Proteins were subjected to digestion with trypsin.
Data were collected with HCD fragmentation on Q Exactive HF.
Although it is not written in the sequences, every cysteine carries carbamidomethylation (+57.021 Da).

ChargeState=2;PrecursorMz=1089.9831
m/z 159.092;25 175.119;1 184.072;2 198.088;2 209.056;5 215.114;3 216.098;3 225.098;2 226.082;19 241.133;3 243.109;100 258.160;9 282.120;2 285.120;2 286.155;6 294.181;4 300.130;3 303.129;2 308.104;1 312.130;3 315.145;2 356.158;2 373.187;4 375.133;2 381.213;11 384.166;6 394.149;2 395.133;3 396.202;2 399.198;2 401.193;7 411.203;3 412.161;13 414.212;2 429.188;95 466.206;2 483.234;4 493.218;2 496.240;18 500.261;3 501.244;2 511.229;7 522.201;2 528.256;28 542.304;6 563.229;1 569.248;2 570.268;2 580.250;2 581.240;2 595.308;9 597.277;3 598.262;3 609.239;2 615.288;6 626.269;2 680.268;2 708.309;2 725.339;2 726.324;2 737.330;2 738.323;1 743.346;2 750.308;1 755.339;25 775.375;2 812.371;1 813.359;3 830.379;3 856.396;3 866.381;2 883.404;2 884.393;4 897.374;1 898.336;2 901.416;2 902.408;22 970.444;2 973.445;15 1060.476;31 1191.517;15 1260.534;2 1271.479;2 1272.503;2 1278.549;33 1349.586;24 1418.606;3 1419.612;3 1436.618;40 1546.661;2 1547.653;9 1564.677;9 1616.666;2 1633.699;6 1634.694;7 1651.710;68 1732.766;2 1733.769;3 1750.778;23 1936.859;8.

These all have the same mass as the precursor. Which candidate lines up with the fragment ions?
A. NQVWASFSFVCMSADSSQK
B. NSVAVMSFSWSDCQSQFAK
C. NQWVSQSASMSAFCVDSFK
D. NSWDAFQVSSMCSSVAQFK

Option C. Matched b and y ion counts: 4 for A, 0 for B, 23 for C and 1 for D.

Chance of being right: 99%
Peak labels: b2 (243.109), b3 (429.188), y15 (1651.710), y13 (1436.618), y11 (1278.549), y9 (1060.476), b4 (528.256), y6 (755.339), W immonium (159.092), y12 (1349.586), y16 (1750.778), y7 (902.408), b2-NH3 (226.082), y4 (496.240), y8 (973.445), y10 (1191.517), b3-NH3 (412.161), y3 (381.213), y14 (1564.677), internal WV-CO (258.160), y14-NH3 (1547.653), y5 (595.308), y17 (1936.859), y15-NH3 (1634.694), b4-NH3 (511.229), a3 (401.193), internal WV (286.155), y15-H2O (1633.699), b5 (615.288), internal WVS (373.187), y2 (294.181), b8-NH3 (884.393), b5-H2O (597.277), a4 (500.261), a2 (215.114), b7 (830.379), internal SQ (216.098), b5-NH3 (598.262), y13-H2O isotope (1419.612), y16-H2O isotope (1733.769), y13-H2O (1418.606), b7-NH3 (813.359), y16-H2O (1732.766), internal QWV (414.212), b6-H2O (725.339), b6-NH3 (726.324), internal QW (315.145), b6 (743.346), b2-H2O (225.098), internal QWVS (501.244), y14-H2O (1546.661), internal SQ-H2O (198.088), b12-NH3 (1260.534), b8-H2O (883.404), b8 (901.416), internal SQS-H2O (285.120), internal CVD (375.133), b9-H2O (970.444), internal SQS (303.129), internal FCVD (522.201), y6-H2O (737.330), b7-H2O (812.371), internal FC (308.104)